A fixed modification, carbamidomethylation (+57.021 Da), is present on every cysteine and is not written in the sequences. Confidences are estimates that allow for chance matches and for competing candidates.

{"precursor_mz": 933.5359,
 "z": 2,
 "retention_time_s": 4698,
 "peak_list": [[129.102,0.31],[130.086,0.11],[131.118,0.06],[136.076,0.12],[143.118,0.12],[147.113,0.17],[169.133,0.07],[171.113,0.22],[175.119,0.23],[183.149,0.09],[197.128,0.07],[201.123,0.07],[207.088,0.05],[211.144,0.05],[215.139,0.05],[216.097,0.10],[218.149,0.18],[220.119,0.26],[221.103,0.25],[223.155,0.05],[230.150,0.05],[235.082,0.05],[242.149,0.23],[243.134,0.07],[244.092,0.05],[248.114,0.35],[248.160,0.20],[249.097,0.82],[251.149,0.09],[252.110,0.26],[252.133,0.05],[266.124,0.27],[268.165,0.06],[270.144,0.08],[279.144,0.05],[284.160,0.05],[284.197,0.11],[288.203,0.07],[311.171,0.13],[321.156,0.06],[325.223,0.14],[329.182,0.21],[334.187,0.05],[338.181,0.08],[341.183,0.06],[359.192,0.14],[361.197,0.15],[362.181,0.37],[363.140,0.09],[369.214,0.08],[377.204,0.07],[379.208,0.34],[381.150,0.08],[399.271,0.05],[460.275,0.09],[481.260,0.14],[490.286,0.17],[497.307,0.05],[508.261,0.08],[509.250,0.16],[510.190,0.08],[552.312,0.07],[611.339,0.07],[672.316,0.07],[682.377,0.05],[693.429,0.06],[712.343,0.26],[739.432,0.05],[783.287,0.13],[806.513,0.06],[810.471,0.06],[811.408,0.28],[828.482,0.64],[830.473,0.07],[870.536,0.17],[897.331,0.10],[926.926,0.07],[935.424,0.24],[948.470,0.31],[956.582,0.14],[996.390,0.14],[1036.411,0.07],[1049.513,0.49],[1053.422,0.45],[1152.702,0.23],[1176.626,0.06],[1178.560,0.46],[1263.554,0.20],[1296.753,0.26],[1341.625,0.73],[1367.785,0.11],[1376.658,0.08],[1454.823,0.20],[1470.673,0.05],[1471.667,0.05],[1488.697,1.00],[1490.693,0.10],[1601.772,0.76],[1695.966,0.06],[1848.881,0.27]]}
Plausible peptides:
1. AVLQSAGSPVKPATVLEAK 99%
Mods: none
Elemental formula: C83H144N22O26
Intensity explained: 20%
Cleavages seen: 11 of 18
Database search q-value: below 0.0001
Annotated peaks: 129.10 = y1-H2O, 130.09 = y1-NH3, 143.12 = a2, 147.11 = y1, 171.11 = b2, 201.12 = y2-NH3, 218.15 = y2, 284.20 = b3, 329.18 = y3-H2O, 460.28 = y4, 552.31 = b6-H2O, 810.47 = y8-H2O, 828.48 = y8, 956.58 = y9, 1152.70 = y11, 1296.75 = y13, 1367.79 = y14, 1454.82 = y15, 1695.97 = y17
Probably co-isolated: HNEETGDNVGPLIIETK/2 at m/z 933.46, with 248.16 = y2, 252.11 = b2, 377.20 = y3, 381.15 = b3, 490.29 = y4, 783.29 = b7, 897.33 = b8, 1053.42 = b10, 1263.55 = b12

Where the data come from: The sample is from Schistosoma mansoni. Sample conditions: material: male head; time: adult, 45 days after mouse infection; sex: male. The enzyme used for digestion was trypsin.